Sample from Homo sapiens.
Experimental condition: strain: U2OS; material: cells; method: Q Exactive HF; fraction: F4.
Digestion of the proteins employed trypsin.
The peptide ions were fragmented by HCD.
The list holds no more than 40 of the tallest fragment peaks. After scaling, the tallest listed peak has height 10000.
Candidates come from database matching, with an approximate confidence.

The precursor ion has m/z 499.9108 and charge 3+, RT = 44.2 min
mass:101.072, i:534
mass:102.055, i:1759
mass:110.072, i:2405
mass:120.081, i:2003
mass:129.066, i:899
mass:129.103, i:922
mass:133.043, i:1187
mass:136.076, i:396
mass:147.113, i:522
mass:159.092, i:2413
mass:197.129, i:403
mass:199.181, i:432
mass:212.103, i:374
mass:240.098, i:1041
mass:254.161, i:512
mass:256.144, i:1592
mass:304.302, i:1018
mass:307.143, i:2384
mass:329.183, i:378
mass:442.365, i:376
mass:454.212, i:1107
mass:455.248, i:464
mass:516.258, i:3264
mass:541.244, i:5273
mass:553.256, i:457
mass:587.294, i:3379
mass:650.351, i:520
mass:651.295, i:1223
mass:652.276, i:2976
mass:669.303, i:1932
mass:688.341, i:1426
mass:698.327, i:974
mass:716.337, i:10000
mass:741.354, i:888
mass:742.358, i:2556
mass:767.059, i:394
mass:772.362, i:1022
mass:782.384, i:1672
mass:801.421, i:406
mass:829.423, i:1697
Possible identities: {"RPFDAELQSFC[Carbamidomethyl]K": "99%"}
Chemical formula: C66H100N18O20S; Calculated mass: 1496.7082 Da; Intensity explained: 72%; Source protein: Dynein regulatory complex protein 11 (IQCA1, Q86XH1); Residues: 683-694; Organism: Homo sapiens; Neutral mass: 1496.711 Da; Order taken from the database: R1-P2, F3-D4
Marked peaks:
mass:101.072, i:534, ion:imm Q
mass:102.055, i:1759, ion:imm E
mass:110.072, i:2405, ion:?
mass:120.081, i:2003, ion:imm F
mass:129.066, i:899, ion:?
mass:129.103, i:922, ion:y1-H2O+
mass:133.043, i:1187, ion:imm C(cam)
mass:136.076, i:396, ion:?
mass:147.113, i:522, ion:y1+
mass:159.092, i:2413, ion:?
mass:197.129, i:403, ion:?
mass:199.181, i:432, ion:?
mass:212.103, i:374, ion:?
mass:240.098, i:1041, ion:?
mass:254.161, i:512, ion:b2+
mass:256.144, i:1592, ion:?
mass:304.302, i:1018, ion:?
mass:307.143, i:2384, ion:y2+
mass:329.183, i:378, ion:int. LQS
mass:442.365, i:376, ion:?
mass:454.212, i:1107, ion:y3+
mass:455.248, i:464, ion:?
mass:516.258, i:3264, ion:b4+
mass:541.244, i:5273, ion:y4+
mass:553.256, i:457, ion:?
mass:587.294, i:3379, ion:b5+
mass:650.351, i:520, ion:?
mass:651.295, i:1223, ion:y5-H2O+
mass:652.276, i:2976, ion:y5-NH3+
mass:669.303, i:1932, ion:y5+
mass:688.341, i:1426, ion:a6+
mass:698.327, i:974, ion:b6-H2O+
mass:716.337, i:10000, ion:b6+
mass:741.354, i:888, ion:?
mass:742.358, i:2556, ion:?
mass:767.059, i:394, ion:?
mass:772.362, i:1022, ion:?
mass:782.384, i:1672, ion:y6+
mass:801.421, i:406, ion:a7+
mass:829.423, i:1697, ion:b7+